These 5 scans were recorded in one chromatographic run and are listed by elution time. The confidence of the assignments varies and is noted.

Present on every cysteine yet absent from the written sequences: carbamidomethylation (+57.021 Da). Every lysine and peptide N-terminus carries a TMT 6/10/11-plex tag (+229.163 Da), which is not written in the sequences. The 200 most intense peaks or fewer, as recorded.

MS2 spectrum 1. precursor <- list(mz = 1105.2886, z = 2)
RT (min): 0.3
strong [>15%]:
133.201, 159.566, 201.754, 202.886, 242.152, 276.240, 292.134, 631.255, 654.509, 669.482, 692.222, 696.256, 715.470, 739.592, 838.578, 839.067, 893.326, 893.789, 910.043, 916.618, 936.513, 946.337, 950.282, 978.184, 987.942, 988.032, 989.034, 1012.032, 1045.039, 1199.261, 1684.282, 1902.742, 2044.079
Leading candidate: unknown

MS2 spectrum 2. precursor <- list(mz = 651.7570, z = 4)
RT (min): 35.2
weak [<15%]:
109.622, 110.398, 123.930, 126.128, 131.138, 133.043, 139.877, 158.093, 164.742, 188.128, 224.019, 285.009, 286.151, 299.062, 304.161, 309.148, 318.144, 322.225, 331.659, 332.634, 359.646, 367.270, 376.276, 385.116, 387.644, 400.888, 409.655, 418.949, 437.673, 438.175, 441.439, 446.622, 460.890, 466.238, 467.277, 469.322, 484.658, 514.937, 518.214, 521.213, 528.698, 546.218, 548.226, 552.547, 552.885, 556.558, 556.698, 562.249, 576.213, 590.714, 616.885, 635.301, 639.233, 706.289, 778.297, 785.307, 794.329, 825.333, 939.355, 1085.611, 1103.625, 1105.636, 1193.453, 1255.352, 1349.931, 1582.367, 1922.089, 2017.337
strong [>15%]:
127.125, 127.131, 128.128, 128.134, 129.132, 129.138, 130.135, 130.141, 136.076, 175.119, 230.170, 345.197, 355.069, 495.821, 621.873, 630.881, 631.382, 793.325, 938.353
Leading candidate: unknown

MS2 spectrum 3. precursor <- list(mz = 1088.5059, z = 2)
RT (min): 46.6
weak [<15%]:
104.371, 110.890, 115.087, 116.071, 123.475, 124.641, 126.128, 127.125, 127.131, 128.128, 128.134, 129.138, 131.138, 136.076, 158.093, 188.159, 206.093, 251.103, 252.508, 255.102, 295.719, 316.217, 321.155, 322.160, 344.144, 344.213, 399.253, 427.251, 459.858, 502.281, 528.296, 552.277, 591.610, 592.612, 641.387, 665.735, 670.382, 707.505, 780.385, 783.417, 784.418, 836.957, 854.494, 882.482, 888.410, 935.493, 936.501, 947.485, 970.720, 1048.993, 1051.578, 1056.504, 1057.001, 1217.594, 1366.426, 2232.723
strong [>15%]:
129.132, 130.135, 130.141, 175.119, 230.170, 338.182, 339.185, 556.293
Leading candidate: NM[Oxidation]ELNVYGDDVEVDYR
Conf.: 90%
Next best: none close
Fragment annotation:
175.12: y1
338.18: y2
552.28: y4
780.39: y6
344.21: b1
158.09: y1-NH3
321.16: y2-NH3
427.25: b2-CH4SO
556.29: b3-CH4SO
783.42: b5-CH4SO
882.48: b6-CH4SO
1217.59: b9-CH4SO
316.22: a1
1056.50: p-CH4SO++
344.14: internal DVE
136.08: Y immonium
230.17: intact tag
126.13: reporter
127.13: reporter
127.13: reporter
128.13: reporter
128.13: reporter
129.13: reporter
129.14: reporter
130.14: reporter
130.14: reporter
131.14: reporter
322.16: y2-NH3 13C
339.19: y2 13C
784.42: b5-CH4SO 13C
1057.00: p-CH4SO++ 13C

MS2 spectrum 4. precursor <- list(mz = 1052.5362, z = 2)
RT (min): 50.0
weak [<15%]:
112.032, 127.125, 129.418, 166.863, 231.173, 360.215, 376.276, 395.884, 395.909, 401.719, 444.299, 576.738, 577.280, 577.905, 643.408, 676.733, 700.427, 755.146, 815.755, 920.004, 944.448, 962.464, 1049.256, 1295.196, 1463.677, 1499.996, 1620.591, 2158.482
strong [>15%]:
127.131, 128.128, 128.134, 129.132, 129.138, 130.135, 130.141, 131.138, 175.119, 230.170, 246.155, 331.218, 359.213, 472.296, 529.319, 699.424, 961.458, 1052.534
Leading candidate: ELGLGLSEDQISEEEAR
Conf.: 90%
Next best: none close
Fragment annotation:
175.12: y1
246.16: y2
961.46: y8
359.21: b1
472.30: b2
529.32: b3
699.42: b5
331.22: a1
444.30: a2
1052.53: p++
230.17: intact tag
127.13: reporter
127.13: reporter
128.13: reporter
128.13: reporter
129.13: reporter
129.14: reporter
130.14: reporter
130.14: reporter
131.14: reporter
231.17: intact tag 13C
360.22: b1 13C
700.43: b5 13C
962.46: y8 13C

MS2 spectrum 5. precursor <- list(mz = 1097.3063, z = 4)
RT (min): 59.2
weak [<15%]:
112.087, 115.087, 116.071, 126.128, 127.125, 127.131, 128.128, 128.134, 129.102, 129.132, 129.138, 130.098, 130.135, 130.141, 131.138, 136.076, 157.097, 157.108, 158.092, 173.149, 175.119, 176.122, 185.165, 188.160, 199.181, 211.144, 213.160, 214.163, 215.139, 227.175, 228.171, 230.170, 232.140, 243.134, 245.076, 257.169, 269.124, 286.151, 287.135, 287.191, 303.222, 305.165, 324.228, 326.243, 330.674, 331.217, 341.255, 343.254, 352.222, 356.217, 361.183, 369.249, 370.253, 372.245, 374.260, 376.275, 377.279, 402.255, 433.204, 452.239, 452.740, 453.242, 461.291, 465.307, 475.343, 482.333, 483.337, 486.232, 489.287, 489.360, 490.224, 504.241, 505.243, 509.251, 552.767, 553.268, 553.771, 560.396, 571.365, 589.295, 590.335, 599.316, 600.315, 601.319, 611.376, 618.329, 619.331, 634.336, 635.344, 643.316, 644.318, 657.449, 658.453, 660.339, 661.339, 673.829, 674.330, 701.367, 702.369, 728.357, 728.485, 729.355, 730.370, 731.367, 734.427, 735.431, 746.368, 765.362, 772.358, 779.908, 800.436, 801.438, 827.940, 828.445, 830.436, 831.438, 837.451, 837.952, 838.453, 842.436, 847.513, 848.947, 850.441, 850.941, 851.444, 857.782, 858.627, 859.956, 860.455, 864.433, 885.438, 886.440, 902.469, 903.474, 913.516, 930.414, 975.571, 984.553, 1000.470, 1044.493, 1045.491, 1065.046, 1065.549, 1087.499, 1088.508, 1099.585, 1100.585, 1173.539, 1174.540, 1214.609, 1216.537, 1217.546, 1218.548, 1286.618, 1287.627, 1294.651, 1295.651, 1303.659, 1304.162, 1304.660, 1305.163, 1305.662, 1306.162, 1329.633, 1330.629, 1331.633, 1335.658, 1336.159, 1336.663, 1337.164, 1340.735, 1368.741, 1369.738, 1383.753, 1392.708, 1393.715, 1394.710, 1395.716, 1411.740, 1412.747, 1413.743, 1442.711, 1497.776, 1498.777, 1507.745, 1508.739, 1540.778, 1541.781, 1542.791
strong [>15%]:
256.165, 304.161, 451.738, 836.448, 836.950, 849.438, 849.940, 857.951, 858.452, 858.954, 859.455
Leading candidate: no reliable match

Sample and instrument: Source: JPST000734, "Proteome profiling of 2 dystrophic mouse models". The sample was sourced from Mus musculus. Peptides were generated by digestion with trypsin. Instrument: Q Exactive, HCD.